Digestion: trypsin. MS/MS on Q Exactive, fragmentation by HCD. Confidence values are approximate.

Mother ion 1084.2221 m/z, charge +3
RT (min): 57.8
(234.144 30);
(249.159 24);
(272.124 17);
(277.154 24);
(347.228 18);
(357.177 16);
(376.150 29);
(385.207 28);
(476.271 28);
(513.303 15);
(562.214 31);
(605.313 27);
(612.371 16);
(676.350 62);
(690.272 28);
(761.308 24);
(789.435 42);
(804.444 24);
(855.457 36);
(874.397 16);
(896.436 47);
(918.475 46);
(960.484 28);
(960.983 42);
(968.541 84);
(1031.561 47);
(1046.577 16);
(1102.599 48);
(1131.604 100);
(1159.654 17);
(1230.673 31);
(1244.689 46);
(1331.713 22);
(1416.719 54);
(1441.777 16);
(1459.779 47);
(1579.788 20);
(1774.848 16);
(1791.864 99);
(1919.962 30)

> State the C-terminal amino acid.
Lysine [K].

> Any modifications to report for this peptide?
None.

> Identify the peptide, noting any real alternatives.
#1 KLGVDVENLYISQPDYGEQALEIAEELSK: 99%

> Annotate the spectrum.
{"1131.604": "b10", "1791.864": "y16", "968.541": "b9", "676.350": "y6", "1416.719": "y13", "1102.599": "y10", "1031.561": "y9", "896.436": "y16^2+", "1459.779": "b13", "1244.689": "b11", "918.475": "y8", "789.435": "y7", "855.457": "b8", "562.214": "internal PDYGE", "234.144": "y2", "376.150": "internal PDY", "690.272": "internal PDYGEQ", "385.207": "internal LGVD", "476.271": "y4", "605.313": "y5", "249.159": "internal LY-CO", "277.154": "internal LY", "1331.713": "b12", "1579.788": "y14", "347.228": "y3", "272.124": "internal GVD", "612.371": "b6", "1441.777": "b13-H2O", "1774.848": "y16-NH3", "357.177": "internal ENL", "513.303": "b5"}

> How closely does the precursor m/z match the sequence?
The calculated m/z comes out at 1084.2170, for an error of +4.7 ppm.